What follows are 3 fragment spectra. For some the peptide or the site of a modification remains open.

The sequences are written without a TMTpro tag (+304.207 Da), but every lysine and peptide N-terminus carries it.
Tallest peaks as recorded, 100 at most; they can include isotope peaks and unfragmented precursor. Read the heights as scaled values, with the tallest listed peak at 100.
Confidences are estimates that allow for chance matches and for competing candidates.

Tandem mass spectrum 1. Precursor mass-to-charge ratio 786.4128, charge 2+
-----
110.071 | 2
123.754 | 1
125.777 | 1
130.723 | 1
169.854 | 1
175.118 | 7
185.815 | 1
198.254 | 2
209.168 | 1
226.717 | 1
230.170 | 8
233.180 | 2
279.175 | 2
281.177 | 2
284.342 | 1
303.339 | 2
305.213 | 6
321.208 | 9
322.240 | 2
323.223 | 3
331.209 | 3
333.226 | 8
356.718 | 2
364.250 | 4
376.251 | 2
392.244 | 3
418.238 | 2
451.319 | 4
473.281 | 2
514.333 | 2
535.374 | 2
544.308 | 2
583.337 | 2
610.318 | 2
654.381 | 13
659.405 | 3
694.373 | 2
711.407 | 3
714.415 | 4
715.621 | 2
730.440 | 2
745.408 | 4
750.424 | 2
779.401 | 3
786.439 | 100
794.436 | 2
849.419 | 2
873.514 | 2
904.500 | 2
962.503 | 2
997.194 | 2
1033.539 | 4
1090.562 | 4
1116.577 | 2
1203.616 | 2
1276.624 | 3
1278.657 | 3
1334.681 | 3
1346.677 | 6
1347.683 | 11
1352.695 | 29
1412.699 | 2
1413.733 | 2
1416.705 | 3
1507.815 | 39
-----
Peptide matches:
* SM[Oxidation]ALAW[Oxidation]ASSGVR	40%
Assignments: 175.118 y1 | 305.213 intact tag | 331.209 y3 | 364.250 a1 | 392.244 b1 | 418.238 y4 | 610.318 b3 | 659.405 b4-CH4SO | 730.440 b5-CH4SO | 794.436 b5 | 849.419 y8 | 962.503 y9 | 1033.539 y10 | 1116.577 y11-CH4SO

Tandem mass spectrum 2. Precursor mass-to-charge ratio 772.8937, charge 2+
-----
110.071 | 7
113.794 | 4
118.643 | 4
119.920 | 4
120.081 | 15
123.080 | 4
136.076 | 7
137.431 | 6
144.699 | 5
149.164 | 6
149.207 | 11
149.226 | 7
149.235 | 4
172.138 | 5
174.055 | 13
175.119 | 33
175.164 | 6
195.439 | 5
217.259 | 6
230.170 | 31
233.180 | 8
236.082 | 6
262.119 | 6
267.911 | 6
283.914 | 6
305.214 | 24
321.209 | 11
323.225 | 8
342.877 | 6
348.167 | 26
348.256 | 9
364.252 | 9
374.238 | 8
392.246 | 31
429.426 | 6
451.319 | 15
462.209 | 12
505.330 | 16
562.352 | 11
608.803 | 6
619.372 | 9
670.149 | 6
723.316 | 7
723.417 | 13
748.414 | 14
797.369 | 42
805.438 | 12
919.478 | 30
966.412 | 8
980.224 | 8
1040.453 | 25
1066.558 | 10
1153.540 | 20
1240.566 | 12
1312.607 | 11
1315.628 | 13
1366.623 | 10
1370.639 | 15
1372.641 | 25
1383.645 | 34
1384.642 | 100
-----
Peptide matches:
* SLGGEGNFNW[Trp->Kynurenin]R	90%
Protein: Dysferlin (Dysf, Q9ESD7)
Residues: 1870-1880
Protein's organism: Mus musculus
Assignments: 120.081 immonium F | 175.119 y1 | 262.119 internal NF | 305.214 intact tag | 348.167 y2-NH3 | 364.252 a1 | 392.246 b1 | 462.209 y3-NH3 | 505.330 b2 | 562.352 b3 | 619.372 b4 | 723.316 y5-NH3 | 748.414 b5 | 797.369 y6 | 805.438 b6 | 919.478 b7 | 966.412 y8-NH3 | 1040.453 y9 | 1066.558 b8 | 1153.540 y10

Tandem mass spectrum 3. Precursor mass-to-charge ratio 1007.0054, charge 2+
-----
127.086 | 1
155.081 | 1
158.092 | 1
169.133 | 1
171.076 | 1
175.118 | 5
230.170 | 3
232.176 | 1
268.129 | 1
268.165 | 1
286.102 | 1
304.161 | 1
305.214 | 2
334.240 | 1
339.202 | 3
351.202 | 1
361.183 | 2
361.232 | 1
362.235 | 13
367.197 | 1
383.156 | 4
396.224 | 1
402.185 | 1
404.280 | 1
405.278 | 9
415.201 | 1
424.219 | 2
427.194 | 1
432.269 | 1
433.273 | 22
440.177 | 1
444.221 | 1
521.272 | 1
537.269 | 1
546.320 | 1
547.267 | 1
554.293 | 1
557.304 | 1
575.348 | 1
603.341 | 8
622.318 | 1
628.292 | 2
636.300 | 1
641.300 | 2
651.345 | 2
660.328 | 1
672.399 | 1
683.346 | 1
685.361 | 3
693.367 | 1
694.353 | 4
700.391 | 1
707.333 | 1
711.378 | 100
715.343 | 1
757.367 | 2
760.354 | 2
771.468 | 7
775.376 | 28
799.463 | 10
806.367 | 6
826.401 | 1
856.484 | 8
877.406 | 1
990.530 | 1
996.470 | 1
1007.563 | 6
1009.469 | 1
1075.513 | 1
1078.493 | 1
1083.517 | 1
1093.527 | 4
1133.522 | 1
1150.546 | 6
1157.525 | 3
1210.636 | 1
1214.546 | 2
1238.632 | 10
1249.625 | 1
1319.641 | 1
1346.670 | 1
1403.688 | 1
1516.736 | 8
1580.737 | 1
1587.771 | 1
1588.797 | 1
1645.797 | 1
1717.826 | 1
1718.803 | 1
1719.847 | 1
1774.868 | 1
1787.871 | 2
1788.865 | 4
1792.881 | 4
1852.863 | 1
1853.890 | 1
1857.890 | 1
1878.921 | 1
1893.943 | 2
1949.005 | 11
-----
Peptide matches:
* GAP[Oxidation]GPVGPP[Oxidation]GDP[Oxidation]GLMGER	55%
* GAP[Oxidation]GPVGPP[Oxidation]GDPGLM[Oxidation]GER	10%
Assignments under the best match: 158.092 y1-NH3 | 175.118 y1 | 268.129 internal P[Oxidation]GP | 286.102 internal P[Oxidation]GD | 304.161 y2 | 305.214 intact tag | 334.240 a1 | 351.202 internal PVGP | 361.183 y3 | 362.235 b1 | 367.197 internal P[Oxidation]GPV | 383.156 internal PP[Oxidation]GD | 405.278 a2 | 415.201 internal P[Oxidation]GLM | 424.219 internal P[Oxidation]GPVG | 433.273 b2 | 521.272 internal P[Oxidation]GPVGP | 546.320 b3 | 575.348 a4 | 603.341 b4 | 672.399 a5 | 700.391 b5 | 757.367 y7-H2O | 771.468 a6 | 775.376 y7 | 799.463 b6 | 856.484 b7 | 1157.525 y11 | 1210.636 a11 | 1214.546 y12 | 1238.632 b11 | 1580.737 y16

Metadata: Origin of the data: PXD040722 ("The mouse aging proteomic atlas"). Species of origin: Mus musculus. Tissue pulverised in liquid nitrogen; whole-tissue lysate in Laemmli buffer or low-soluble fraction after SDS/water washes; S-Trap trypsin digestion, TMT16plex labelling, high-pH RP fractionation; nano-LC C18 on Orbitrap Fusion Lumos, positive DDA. Peptides were produced with trypsin as the protease. Spectra were acquired on Orbitrap Fusion Lumos.